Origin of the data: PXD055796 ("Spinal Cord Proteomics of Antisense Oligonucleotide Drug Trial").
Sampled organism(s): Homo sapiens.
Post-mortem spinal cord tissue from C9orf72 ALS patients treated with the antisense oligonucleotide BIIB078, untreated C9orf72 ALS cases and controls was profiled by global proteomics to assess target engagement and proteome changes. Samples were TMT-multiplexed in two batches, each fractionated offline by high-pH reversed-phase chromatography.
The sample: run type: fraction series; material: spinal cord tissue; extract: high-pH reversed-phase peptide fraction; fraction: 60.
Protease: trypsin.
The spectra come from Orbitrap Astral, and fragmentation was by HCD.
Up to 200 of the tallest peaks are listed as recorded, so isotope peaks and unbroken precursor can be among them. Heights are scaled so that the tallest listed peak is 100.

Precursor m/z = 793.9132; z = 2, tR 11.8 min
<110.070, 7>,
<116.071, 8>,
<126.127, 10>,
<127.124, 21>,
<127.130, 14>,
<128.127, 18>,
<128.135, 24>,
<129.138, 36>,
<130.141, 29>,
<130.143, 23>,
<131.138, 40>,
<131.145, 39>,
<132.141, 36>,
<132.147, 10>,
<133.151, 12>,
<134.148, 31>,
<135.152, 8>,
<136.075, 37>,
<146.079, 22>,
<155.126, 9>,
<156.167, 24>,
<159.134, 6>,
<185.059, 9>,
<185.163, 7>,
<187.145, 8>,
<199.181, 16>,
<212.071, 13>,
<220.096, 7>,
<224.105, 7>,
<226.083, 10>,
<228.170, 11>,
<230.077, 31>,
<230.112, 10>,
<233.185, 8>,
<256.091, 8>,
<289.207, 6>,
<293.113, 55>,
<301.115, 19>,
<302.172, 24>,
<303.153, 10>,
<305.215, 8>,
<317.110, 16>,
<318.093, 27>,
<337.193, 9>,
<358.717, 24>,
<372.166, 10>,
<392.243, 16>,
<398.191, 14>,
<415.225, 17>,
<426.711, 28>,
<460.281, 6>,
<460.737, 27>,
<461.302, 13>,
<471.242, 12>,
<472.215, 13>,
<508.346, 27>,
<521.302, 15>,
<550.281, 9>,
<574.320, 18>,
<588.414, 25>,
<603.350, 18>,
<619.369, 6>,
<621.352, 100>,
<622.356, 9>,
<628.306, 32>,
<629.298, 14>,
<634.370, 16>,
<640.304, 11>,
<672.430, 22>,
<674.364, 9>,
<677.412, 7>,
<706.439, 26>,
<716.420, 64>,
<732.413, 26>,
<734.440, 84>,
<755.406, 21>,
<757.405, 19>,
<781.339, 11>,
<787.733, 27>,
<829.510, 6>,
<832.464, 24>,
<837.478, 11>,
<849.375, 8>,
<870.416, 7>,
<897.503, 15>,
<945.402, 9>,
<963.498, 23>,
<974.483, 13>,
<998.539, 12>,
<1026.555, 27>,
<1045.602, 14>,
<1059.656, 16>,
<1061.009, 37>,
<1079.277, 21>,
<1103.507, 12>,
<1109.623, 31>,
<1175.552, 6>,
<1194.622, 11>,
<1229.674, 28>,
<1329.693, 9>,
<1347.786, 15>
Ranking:
1. (tmtpro)-SQTIYEIIDNS (0.99)
PTMs: a TMTpro tag on the N-terminus; Chemical formula: C63[13C]7H112N14[15N]2O25; Explained intensity: 40%; From protein: Phosphoserine aminotransferase (PSAT1, Q9Y617); Location: 275-285; Measured neutral mass: 1585.812 Da; Cleavage: one end was not made by the enzyme; Residues the ladder does not order: Q2-T3, I7-D9, N10-S11
Annotation:
  126.127 reporter
  127.124 reporter
  127.130 reporter
  128.127 reporter
  128.135 reporter
  129.138 reporter
  130.141 reporter
  130.143 reporter
  131.138 reporter
  131.145 reporter
  132.141 reporter
  132.147 reporter
  133.151 reporter
  134.148 reporter
  135.152 reporter
  136.075 imm Y
  220.096 y2
  305.215 tag ion
  317.110 y3-H2O
  318.093 y3-NH3
  392.243 b1
  603.350 b3-H2O
  621.352 b3
  622.356 b3 isotope
  716.420 b4-H2O
  734.440 b4
  897.503 b5
  1026.555 b6